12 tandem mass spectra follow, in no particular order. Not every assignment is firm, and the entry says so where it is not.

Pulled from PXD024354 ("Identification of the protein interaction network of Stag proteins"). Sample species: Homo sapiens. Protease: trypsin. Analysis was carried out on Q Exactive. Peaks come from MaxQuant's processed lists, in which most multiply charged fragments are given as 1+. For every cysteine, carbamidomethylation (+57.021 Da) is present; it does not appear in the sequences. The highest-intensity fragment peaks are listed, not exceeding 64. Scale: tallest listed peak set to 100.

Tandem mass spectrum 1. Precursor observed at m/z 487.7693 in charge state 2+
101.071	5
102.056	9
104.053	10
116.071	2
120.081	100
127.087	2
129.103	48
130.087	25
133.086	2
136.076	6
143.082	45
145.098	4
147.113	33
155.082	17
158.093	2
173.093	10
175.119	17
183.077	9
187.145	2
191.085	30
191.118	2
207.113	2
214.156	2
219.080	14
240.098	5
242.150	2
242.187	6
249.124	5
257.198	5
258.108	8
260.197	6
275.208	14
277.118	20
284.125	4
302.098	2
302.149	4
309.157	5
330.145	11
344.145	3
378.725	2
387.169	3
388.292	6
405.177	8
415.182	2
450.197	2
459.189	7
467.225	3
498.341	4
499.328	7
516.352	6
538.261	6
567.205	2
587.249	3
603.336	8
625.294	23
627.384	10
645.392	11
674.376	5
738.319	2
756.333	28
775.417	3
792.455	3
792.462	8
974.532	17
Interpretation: [Gln->pyro-Glu]-QAFEQIKK
Match confidence: very high, 99%
Elemental formula: C45H71N11O13
Bond coverage: 6 of 7
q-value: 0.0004
Observed mass: 973.524 Da
Peak identities: imm(Q) at 101.071; imm(E) at 102.056; imm(F) at 120.081; y1-H2O at 129.103; y1-NH3 at 130.087; y1 at 147.113; a2 at 155.082; b2 at 183.077; y2-H2O at 257.198; y2 at 275.208; a3 at 302.149; b3 at 330.145; internal FEQ-H2O at 387.169; y3 at 388.292; internal FEQ at 405.177; b4 at 459.189; y4-H2O at 498.341; y4-NH3 at 499.328; y4 at 516.352; b5 at 587.249; y5-H2O at 627.384; y5 at 645.392; y6 at 792.462; parent at 974.532

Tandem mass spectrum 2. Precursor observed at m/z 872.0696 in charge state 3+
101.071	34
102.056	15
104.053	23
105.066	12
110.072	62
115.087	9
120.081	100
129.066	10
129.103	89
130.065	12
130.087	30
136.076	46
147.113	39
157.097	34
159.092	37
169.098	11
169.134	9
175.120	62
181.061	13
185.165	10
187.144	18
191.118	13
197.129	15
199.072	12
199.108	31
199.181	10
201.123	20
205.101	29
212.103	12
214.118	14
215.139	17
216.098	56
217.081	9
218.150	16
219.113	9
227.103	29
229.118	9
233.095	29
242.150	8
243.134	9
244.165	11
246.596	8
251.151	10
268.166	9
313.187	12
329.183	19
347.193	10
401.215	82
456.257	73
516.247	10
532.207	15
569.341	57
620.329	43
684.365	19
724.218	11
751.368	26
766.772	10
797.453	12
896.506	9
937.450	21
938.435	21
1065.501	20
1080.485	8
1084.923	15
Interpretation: TMTSEIASQEEGATIQWMSSVEAK
Match confidence: high, 90%
Elemental formula: C109H176N28O42S2
Bond coverage: 8 of 23
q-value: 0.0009
Observed mass: 2613.187 Da
Peak identities: imm(Q) at 101.071; imm(E) at 102.056; imm(M) at 104.053; y1-H2O at 129.103; y1-NH3 at 130.087; y1 at 147.113; imm(W) at 159.092; y2-NH3 at 201.123; a2 at 205.101; y2 at 218.150; b2 at 233.095; y3-H2O at 329.183; y3 at 347.193; b5-H2O at 532.207; y6 at 620.329; y7 at 751.368; y8 at 937.450; y9 at 1065.501

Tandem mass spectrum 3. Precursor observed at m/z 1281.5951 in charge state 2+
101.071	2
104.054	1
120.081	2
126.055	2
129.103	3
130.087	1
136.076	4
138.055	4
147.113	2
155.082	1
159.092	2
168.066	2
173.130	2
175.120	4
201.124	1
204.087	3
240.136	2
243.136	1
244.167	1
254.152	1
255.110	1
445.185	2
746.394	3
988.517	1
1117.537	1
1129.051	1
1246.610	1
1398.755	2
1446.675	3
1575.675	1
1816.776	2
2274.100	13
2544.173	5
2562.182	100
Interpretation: [Acetyl]-MDRPLSSSAEAEEELEWQVASR
Match confidence: high, 90%
Elemental formula: C107H168N30O41S
Bond coverage: 7 of 21
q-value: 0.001
Observed mass: 2561.176 Da
Peak identities: imm(Q) at 101.071; imm(M) at 104.054; imm(W) at 159.092; y1 at 175.120; b3 at 445.185; y6 at 746.394; y8 at 988.517; y20-NH3 2+ at 1129.051; y10 at 1246.610; y12 at 1446.675; b16 at 1816.776; y20 at 2274.100; parent at 2562.182

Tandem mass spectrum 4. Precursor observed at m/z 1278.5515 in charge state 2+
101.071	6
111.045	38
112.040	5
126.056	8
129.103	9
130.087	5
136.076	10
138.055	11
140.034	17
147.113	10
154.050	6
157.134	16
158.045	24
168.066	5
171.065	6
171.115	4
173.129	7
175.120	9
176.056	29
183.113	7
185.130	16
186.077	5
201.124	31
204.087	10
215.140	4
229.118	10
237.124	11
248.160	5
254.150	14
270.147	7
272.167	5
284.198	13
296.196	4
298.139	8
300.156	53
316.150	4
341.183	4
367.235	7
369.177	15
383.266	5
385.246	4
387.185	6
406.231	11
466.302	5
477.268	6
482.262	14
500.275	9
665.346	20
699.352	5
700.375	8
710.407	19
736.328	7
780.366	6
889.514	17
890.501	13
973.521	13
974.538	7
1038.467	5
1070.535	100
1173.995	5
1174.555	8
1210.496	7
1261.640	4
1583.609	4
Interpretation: ALDISLSSGEEDEGDEEDSTAGTTK
Match confidence: very high, 98%
Elemental formula: C101H162N26O51
Bond coverage: 13 of 24
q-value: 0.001
Observed mass: 2555.088 Da
Peak identities: y1-H2O at 129.103; y1-NH3 at 130.087; y1 at 147.113; a2 at 157.134; b2 at 185.130; y2 at 248.160; internal DIS-H2O at 298.139; b3 at 300.156; internal DIS at 316.150; y4 at 406.231; y5 at 477.268; b5-H2O at 482.262; b5 at 500.275; y7 at 665.346; b7 at 700.375; y8 at 780.366; y10 at 1038.467; y12 at 1210.496; y15 at 1583.609

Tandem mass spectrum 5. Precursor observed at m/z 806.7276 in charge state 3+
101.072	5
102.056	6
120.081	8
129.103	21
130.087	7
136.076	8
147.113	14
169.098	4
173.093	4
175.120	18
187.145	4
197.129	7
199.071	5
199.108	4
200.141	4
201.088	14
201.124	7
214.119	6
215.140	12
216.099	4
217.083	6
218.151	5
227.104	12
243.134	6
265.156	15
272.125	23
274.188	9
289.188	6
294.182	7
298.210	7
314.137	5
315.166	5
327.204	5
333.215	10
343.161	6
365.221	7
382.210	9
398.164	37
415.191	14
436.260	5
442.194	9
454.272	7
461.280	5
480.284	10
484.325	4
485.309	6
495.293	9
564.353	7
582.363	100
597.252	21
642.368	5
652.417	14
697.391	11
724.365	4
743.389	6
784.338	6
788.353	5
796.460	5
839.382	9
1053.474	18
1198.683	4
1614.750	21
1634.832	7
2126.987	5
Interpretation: AEAAPESQPPASEDLEVDPPVAAK
Match confidence: high, 90%
Elemental formula: C104H164N26O40
Bond coverage: 11 of 23
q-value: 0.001
Observed mass: 2417.161 Da
Peak identities: imm(Q) at 101.072; imm(E) at 102.056; y1-H2O at 129.103; y1-NH3 at 130.087; y1 at 147.113; a2 at 173.093; y2-H2O at 200.141; b2 at 201.088; y2-NH3 at 201.124; y2 at 218.151; b3 at 272.125; y3 at 289.188; internal PPV at 294.182; internal PES at 314.137; a4 at 315.166; b4 at 343.161; internal PPVA at 365.221; internal PPVAA at 436.260; internal PESQ at 442.194; y5 at 485.309; y6 at 582.363; internal PPASED at 597.252; y7 at 697.391; y8 at 796.460; y16 at 1634.832

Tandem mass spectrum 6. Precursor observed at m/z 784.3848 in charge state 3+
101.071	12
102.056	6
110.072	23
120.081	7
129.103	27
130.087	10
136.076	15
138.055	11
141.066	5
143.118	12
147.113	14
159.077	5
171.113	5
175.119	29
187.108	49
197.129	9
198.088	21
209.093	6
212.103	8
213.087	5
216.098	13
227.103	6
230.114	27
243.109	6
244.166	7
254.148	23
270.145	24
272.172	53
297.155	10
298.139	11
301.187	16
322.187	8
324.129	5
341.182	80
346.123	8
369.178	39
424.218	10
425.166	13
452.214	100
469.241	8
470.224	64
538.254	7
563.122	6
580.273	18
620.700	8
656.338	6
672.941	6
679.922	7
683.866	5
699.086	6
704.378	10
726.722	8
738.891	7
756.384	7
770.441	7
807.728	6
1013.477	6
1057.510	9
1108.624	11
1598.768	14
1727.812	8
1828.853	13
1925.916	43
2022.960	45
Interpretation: ASGLPPTESNCEVPRPSTAPQR
Match confidence: high, 90%
Elemental formula: C97H159N31O35S
Bond coverage: 9 of 21
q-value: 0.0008
Observed mass: 2350.133 Da
Peak identities: imm(Q) at 101.071; imm(E) at 102.056; b2-H2O at 141.066; b2 at 159.077; y1 at 175.119; b3-H2O at 198.088; b3 at 216.098; y10 at 1108.624; y14 at 1598.768; y15 at 1727.812; y16 at 1828.853; y17 at 1925.916; y18 at 2022.960

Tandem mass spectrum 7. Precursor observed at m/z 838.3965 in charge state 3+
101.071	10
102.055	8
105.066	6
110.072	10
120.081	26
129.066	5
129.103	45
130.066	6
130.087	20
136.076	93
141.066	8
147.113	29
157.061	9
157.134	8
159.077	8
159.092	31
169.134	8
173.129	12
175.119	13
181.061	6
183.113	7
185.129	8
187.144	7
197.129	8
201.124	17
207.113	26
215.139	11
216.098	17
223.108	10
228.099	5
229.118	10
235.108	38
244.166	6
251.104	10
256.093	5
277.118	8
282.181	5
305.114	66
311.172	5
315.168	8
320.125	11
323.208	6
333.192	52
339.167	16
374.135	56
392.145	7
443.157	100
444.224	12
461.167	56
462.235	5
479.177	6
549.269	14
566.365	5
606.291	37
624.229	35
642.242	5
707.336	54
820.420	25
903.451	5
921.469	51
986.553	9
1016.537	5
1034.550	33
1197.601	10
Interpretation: KEELLFDDGDDIMATLGFGDSPK
Match confidence: low, 60%
Lower-ranked matches: anything else (low, 40%)
Observed mass: 2512.168 Da
Peak identities: imm(E) at 102.055; imm(F) at 120.081; y1-H2O at 129.103; y1-NH3 at 130.087; y1 at 147.113; y2 at 244.166; y7 at 707.336; y8 at 820.420; y9-H2O at 903.451; y9 at 921.469

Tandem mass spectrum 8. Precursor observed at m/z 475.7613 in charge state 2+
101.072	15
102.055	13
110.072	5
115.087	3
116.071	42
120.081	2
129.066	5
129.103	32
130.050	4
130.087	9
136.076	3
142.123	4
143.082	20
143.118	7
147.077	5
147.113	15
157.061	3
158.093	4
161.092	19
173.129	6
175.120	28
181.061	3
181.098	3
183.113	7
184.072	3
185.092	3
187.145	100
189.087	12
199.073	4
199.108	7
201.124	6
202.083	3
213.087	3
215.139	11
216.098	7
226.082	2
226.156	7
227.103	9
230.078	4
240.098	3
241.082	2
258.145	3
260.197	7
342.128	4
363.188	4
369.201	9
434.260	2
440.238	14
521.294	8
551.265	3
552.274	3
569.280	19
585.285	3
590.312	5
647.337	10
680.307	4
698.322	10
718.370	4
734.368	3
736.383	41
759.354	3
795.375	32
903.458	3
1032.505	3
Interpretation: TISQSSSLK
Match confidence: very high, 99%
Elemental formula: C39H71N11O16
Bond coverage: 5 of 8
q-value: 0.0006
Observed mass: 949.508 Da
Peak identities: imm(Q) at 101.072; y1-H2O at 129.103; y1-NH3 at 130.087; y1 at 147.113; a2 at 187.145; b2 at 215.139; y2 at 260.197; y4 at 434.260; y5 at 521.294; y7-H2O at 718.370; y7 at 736.383

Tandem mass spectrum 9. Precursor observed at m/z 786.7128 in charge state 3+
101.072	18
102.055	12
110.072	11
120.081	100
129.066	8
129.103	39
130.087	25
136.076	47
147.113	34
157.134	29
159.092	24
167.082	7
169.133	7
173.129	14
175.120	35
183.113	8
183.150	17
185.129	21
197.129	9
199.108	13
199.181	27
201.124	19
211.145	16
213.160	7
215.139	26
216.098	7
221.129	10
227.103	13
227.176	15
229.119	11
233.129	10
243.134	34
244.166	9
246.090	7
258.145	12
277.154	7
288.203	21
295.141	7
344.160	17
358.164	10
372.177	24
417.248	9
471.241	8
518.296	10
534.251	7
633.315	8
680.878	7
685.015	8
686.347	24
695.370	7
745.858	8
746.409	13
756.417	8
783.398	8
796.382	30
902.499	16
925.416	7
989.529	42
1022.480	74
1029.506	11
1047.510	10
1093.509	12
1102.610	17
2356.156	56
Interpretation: ATRDELPYTFAAPESYEELR
Match confidence: very high, 99%
Elemental formula: C105H156N26O36
Bond coverage: 10 of 19
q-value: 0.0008
Observed mass: 2357.117 Da
Peak identities: imm(E) at 102.055; imm(F) at 120.081; imm(Y) at 136.076; y1 at 175.120; y2 at 288.203; internal DEL at 358.164; internal EEL at 372.177; y3 at 417.248; b11 2+ at 633.315; b6 at 686.347; b7 at 783.398; y6 at 796.382; y7 at 925.416; y8 at 1022.480; b9-H2O at 1029.506; b9 at 1047.510; y9 at 1093.509

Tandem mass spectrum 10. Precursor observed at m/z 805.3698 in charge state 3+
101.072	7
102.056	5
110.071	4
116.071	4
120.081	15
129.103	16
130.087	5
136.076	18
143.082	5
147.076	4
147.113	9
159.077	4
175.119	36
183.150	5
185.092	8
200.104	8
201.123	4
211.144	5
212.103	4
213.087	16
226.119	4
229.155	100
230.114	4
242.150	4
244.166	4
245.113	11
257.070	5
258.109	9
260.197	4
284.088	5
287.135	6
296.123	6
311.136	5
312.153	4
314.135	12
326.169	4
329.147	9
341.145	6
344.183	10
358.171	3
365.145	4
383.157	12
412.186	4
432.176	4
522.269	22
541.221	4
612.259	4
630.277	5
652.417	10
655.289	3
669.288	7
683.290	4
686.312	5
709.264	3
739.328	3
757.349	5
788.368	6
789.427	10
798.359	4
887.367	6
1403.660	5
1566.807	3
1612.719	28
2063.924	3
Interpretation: QASAAQEAQEDGLPDTSSAAAADPL
Match confidence: high, 90%
Elemental formula: C98H156N28O43
Bond coverage: 8 of 24
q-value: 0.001
Observed mass: 2413.088 Da
Peak identities: a1 at 101.072; imm(E) at 102.056; b2 at 200.104; y2-H2O at 211.144; internal ASA-H2O at 212.103; y2 at 229.155; internal ASA at 230.114; internal AAD at 258.109; b3 at 287.135; internal PDT-H2O at 296.123; internal AQE-H2O at 311.136; internal PDT at 314.135; y3-H2O at 326.169; internal AQE at 329.147; b4-NH3 at 341.145; y3 at 344.183; b4 at 358.171; b5-NH3 at 412.186; b7-NH3 at 669.288; b7 at 686.312; b8 at 757.349; b16 at 1612.719

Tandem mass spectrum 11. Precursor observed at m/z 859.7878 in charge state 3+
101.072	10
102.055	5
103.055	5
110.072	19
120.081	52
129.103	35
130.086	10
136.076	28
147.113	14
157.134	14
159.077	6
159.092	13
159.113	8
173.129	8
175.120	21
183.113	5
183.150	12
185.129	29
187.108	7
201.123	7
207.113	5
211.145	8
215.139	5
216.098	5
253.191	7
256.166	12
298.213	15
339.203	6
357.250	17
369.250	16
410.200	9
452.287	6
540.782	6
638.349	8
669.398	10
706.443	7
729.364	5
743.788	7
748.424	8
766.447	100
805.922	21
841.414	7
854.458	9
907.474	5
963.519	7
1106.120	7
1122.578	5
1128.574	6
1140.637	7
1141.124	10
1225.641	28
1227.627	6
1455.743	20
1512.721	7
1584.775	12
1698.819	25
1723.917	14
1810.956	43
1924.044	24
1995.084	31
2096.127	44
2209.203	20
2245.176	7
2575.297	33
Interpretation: VSFGGHLRPELFDENLPPNTPLK
Match confidence: very high, 98%
Elemental formula: C118H181N31O34
Bond coverage: 11 of 22
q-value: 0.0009
Observed mass: 2576.342 Da
Peak identities: imm(E) at 102.055; imm(H) at 110.072; imm(F) at 120.081; y1-H2O at 129.103; y1-NH3 at 130.086; y1 at 147.113; a2 at 159.113; b2 at 187.108; y3 at 357.250; b10 2+ at 540.782; y6 at 669.398; y7-H2O at 748.424; y7 at 766.447; b15-NH3 2+ at 841.414; b8 at 854.458; y20 2+ at 1122.578; b13 at 1455.743; b14 at 1584.775; b15 at 1698.819; y15 at 1723.917

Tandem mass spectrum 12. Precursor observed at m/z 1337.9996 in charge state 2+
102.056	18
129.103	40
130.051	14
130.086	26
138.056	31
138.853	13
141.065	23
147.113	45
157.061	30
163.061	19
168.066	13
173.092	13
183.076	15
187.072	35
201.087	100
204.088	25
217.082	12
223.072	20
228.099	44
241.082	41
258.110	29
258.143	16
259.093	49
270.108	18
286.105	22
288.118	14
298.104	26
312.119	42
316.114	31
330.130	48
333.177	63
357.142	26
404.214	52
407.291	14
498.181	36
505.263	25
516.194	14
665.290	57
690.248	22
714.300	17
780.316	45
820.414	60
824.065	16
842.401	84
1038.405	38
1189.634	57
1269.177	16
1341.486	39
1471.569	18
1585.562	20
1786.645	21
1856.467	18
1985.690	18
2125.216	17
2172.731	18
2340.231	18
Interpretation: SSAEEGEAEEADESSEEEDCTAGEK
Match confidence: high, 90%
Elemental formula: C101H155N27O56S
Bond coverage: 10 of 24
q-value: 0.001
Observed mass: 2673.985 Da
Peak identities: imm(E) at 102.056; y1-H2O at 129.103; y1-NH3 at 130.086; y1 at 147.113; b2-H2O at 157.061; b3-H2O at 228.099; internal GEA at 258.110; y2-H2O at 258.143; internal SAE-H2O at 270.108; internal SAE at 288.118; internal EEG-H2O at 298.104; internal AEE-H2O at 312.119; internal EEG at 316.114; internal AEE at 330.130; y3 at 333.177; b4-H2O at 357.142; y4 at 404.214; y5 at 505.263; y6 at 665.290; b7 at 690.248; y7 at 780.316; y9 at 1038.405; y12 at 1341.486; y14 at 1585.562